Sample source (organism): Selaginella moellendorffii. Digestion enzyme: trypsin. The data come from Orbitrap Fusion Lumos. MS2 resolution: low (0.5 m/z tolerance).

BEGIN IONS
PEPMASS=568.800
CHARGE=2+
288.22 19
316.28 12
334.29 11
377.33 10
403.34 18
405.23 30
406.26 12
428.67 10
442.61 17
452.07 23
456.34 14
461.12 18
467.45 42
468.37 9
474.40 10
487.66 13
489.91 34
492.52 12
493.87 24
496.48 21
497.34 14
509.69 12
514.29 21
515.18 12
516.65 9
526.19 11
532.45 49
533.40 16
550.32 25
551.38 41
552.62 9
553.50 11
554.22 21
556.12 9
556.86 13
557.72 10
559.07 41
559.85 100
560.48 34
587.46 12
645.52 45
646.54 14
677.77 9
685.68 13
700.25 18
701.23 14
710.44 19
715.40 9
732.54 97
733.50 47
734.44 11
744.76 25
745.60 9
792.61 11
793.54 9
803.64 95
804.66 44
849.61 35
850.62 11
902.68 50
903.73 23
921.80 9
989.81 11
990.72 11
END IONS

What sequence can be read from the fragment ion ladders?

For precursor m/z 568.800 and charge 2+: neutral mass 1135.585 Da.

y series from the C-terminal end, starting value H2O + H+ (19.018):
y2 288.22: +269.20 = maybe L/I + R; order not shown
y3 403.34: +115.12 = D
y4 532.45: +129.11 = E
y5 645.52: +113.07 = L/I
y6 732.54: +87.02 = S
y7 803.64: +71.10 = A
y8 902.68: +99.04 = V
y9 989.81: +87.13 = S
From the final y ion to the whole peptide (MH+): 146.78 = F

Reading from the N-terminal end, the b series starts at a proton (1.007):
b(n) 334.29: +333.28 = maybe F + W, or M(+15.99) + W; order not shown
b(n) 405.23: +70.94 = A
b(n) 492.52: +87.29 = S
b(n) 849.61: +357.09 = residues not identified by this step
How far from the last b ion to MH+ minus water? 268.97 = maybe L/I + R; order not shown

These steps get as far as FSVASLED(269.20 Da), leaving the gaps open. Read L as L or I.

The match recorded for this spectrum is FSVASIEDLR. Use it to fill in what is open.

269.20 = LR (calculated 269.185)
The whole peptide comes to 1135.587 Da, against 1135.585 measured.

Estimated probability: 0.99
Annotated peaks:
m/z 288.22: y2
m/z 403.34: y3
m/z 532.45: y4
m/z 645.52: y5
m/z 732.54: y6
m/z 803.64: y7
m/z 902.68: y8
m/z 452.07: y8(2+)
m/z 989.81: y9
m/z 334.29: b3
m/z 405.23: b4
m/z 492.52: b5
m/z 849.61: b8
m/z 316.28: b3-H2O
m/z 474.40: b5-H2O
m/z 587.46: b6-H2O
m/z 377.33: a4
m/z 559.85: precursor-H2O(2+)
m/z 533.40: y4+i
m/z 646.54: y5+i
m/z 733.50: y6+i
m/z 804.66: y7+i
m/z 850.62: b8+i
m/z 903.73: y8+i